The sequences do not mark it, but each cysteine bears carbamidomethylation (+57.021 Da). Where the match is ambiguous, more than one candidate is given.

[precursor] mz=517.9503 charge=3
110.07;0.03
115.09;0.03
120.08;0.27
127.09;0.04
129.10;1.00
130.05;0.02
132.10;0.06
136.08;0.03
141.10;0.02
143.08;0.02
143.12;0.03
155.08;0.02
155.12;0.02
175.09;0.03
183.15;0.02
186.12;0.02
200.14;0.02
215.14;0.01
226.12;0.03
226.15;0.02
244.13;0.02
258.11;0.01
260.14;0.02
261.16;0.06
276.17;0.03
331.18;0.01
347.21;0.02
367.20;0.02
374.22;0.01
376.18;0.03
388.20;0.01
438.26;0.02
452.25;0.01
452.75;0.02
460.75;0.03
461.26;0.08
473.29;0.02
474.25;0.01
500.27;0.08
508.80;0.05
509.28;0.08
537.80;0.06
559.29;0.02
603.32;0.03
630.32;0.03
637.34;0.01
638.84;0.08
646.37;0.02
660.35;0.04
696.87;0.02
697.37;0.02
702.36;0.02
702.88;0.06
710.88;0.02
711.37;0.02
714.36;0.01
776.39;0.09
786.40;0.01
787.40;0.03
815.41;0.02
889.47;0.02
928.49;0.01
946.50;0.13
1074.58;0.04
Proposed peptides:
1) FKAMKGLGTRDNTL - 0.99
Elemental formula: C67H114N20O20S | Explained intensity: 33% | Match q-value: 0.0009 | Protein match: Annexin A6 (ANXA6, P08133) | Protein positions: 261-274
What each peak is: immonium F (120.08); y1 (132.10); y2-H2O (215.14); b2 (276.17); internal KAM (331.18); b3 (347.21); internal AMKG (388.20); y10²⁺ (537.80); b11²⁺ (603.32); y12-NH3²⁺ (630.32); y12²⁺ (638.84); b12²⁺ (660.35); b13-NH3²⁺ (702.36); y13²⁺ (702.88); b13²⁺ (710.88); y7 (776.39); y8 (889.47); y9-H2O (928.49); y9 (946.50); y10 (1074.58)

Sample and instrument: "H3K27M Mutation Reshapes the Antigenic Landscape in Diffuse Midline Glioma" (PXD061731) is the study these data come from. Biological source: Homo sapiens. The sample: strain: BT245; material: cells; genotype: H3K27M knockout (mutant H3F3A allele disrupted); health: diffuse midline glioma, H3K27-altered; treatment: untreated; medium: tumour stem medium; extract: HLA class I immunoprecipitation (W6/32). The peptides under study were measured in the absence of a protease digestion step. Note that the data were acquired on Orbitrap Exploris 480 with HCD fragmentation.